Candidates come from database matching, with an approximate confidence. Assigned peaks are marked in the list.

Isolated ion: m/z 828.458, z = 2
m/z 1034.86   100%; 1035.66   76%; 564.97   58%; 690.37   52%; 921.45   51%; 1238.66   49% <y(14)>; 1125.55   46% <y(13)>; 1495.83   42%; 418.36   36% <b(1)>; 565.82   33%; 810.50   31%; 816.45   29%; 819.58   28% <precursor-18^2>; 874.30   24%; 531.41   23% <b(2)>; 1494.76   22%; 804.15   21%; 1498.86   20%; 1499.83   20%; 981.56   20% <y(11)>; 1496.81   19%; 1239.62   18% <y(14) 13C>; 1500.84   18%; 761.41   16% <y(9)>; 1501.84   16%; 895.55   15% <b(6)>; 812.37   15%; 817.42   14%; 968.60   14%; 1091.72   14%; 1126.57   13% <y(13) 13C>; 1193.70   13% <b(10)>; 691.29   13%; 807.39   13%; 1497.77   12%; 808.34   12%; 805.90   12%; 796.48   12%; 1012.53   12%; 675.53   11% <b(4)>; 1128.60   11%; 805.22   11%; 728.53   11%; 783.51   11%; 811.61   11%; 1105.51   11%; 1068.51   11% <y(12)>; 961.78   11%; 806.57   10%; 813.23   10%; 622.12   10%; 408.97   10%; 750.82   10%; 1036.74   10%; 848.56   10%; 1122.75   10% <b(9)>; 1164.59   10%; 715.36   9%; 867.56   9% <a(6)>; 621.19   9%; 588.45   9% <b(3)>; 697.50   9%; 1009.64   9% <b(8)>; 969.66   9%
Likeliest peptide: [+304.2071]-LLGSGYGGLAGGSSR
Confidence in the match: 99%
Close rivals: -
Formula: C65[13C]7H119N19[15N]2O23
Calculated monoisotopic mass: 1654.8963 Da
Explained intensity: 26%
Bond coverage: 8 of 14
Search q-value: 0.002
Protein match: Cytoplasmic linker associated protein 1 (Clasp1, F1LNQ9)

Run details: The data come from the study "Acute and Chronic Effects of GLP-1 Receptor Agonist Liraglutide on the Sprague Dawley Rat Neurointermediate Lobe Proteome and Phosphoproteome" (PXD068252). In terms of species, the sample is from Rattus norvegicus. Recorded for this sample: material: neurointermediate lobe of pituitary; strain: Sprague Dawley; fraction: 10. The protease here was trypsin. Mass spectrometer Orbitrap Fusion Lumos, fragmentation CID. Fragment tolerance: 0.5 m/z.